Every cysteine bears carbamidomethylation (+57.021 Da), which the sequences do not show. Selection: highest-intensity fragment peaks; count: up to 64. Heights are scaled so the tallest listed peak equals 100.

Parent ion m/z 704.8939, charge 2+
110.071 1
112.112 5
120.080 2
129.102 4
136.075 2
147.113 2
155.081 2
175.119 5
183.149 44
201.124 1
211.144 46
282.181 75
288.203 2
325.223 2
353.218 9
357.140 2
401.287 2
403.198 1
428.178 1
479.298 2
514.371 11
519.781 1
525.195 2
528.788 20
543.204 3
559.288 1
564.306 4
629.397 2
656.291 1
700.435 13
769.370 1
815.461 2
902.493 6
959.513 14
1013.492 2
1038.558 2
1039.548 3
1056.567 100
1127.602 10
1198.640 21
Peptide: [Delta:H(2)C(2)]-ALAAPGSDADLILR - highly likely, 85%; or something unlisted - less likely, 15%
PTMs: an acetaldehyde adduct on the N-terminus; Share of listed intensity explained: 94%; Backbone bonds with an ion: 12 of 13; Observed mass: 1407.773 Da
Assigned peaks:
| m/z | ion |
|---|---|
| 175.119 | y1 |
| 288.203 | y2 |
| 401.287 | y3 |
| 514.371 | y4 |
| 629.397 | y5 |
| 700.435 | y6 |
| 815.461 | y7 |
| 902.493 | y8 |
| 959.513 | y9 |
| 1056.567 | y10 |
| 528.788 | y10^2 |
| 1127.602 | y11 |
| 564.306 | y11^2 |
| 1198.640 | y12 |
| 211.144 | b2 |
| 282.181 | b3 |
| 353.218 | b4 |
| 1038.558 | y10-H2O |
| 1039.548 | y10-NH3 |
| 519.781 | y10-H2O^2 |
| 183.149 | a2 |
| 325.223 | a4 |
| 155.081 | PG internal |
| 357.140 | PGSD internal |
| 428.178 | PGSDA internal |
| 543.204 | PGSDAD internal |

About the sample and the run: Taxonomy: Prevotella intermedia ATCC 25611 = DSM 20706. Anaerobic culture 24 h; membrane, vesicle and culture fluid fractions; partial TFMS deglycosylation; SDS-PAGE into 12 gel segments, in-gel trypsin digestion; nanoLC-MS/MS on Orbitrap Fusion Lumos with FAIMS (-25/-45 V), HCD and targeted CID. Conditions of this sample: strain: ATCC 25611; medium: brain-heart infusion and tryptic soy broth with hemin, vitamin K and cysteine; time: 24 h growth. Enzyme: trypsin. Recorded on Orbitrap Fusion Lumos.